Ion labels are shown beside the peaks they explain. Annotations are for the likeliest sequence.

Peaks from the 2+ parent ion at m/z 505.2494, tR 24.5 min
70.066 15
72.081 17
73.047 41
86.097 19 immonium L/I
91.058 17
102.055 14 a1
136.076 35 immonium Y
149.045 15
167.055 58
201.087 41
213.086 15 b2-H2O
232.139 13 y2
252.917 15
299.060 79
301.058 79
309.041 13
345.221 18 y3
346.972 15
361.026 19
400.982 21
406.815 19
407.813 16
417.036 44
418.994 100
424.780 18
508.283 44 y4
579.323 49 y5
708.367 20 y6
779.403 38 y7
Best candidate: ETAEAYLGR, probability 0.99
Formula: C43H68N12O16
Calculated monoisotopic mass: 1008.4876 Da
Share of listed intensity explained: 29%
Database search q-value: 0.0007
Measured neutral mass: 1008.484 Da
Order not shown by the fragments: E1-T2, G8-R9

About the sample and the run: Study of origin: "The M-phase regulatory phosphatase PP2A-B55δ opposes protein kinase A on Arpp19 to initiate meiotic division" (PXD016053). The sample was obtained from Xenopus laevis. Peptides were generated by digestion with trypsin. Measurements were performed with Q Exactive Plus as the instrument.